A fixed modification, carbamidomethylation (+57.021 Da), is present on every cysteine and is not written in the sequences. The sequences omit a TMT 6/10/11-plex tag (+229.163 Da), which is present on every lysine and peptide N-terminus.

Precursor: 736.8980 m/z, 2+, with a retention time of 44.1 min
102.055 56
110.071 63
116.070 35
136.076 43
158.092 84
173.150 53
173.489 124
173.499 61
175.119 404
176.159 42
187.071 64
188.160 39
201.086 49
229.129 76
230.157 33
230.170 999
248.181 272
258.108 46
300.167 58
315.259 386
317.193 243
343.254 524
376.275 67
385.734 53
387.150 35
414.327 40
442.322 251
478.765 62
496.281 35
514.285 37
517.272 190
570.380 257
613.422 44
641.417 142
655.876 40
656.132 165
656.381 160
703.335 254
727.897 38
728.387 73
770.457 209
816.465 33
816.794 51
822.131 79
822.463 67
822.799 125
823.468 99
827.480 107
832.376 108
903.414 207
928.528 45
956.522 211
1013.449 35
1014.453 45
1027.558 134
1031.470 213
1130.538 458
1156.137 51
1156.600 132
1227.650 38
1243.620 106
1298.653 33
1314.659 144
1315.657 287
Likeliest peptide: IVQAEGEAEAAR, 99%
Modified residues: only the fixed ones
Calculated mass: 1471.7834 Da
Precursor neutral mass: 1471.781 Da
Order not shown by the fragments: none
Peak labels: imm. E = 102.055, y1-NH3 = 158.092, y1 = 175.119, int(EG) = 187.071, int(AE) = 201.086, y2-NH3 = 229.129, tag ion = 230.170, int(AEG) = 258.108, y3-NH3 = 300.167, a1 = 315.259, y3 = 317.193, b1 = 343.254, int(AEGE) = 387.150, a2 = 414.327, b2 = 442.322, y5 = 517.272, b3 = 570.380, a4 = 613.422, b4 = 641.417, y7 = 703.335, precursor-H2O 2+ = 727.897, precursor-NH3 2+ = 728.387, b5 = 770.457, b6 = 827.480, y8 = 832.376, y9 = 903.414, a7 = 928.528, b7 = 956.522, y10-NH3 = 1014.453, b8 = 1027.558, y10 = 1031.470, y11 = 1130.538, b9 = 1156.600, b10 = 1227.650

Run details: The sample under study is from Sus scrofa domesticus. Sample conditions: strain: Large White; material: myocardial tissue. The peptides come from proteins digested with trypsin. Instrument = Orbitrap Fusion; fragmentation = HCD.